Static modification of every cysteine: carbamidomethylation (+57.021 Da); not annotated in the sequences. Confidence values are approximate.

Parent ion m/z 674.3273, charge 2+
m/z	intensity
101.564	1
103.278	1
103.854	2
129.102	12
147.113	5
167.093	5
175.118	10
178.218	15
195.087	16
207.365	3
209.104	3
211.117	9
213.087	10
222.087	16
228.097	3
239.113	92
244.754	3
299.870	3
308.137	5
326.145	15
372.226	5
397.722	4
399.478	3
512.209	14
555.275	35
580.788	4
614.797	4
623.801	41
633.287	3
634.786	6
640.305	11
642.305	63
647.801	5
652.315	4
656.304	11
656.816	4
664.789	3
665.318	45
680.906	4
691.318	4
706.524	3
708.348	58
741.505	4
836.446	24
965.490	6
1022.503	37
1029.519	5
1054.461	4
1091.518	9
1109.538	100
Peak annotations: y1 175.118; a2 211.117; b2 239.113; b3-H2O 308.137; b3 326.145; b5 512.209; y9^2 555.275; y10-H2O^2 614.797; y10^2 623.801; b6 640.305; p-H2O^2 665.318; y5-NH3 691.318; y5 708.348; y6 836.446; y7 965.490; y8 1022.503; y9-H2O 1091.518; y9 1109.538
Top candidate: THSGEKPYICR
Certainty: 99%
Molecular formula: C57H90N18O18S
Calculated mass: 1346.6401 Da
Error: -0.1 ppm
Explained intensity: 69%
Backbone bonds with an ion: 7 of 10
Observed mass: 1346.640 Da
Order not shown by the fragments: P7-C10

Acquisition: Measured on Orbitrap Fusion ETD (HCD). No biological sample was used; the peptides were synthesised.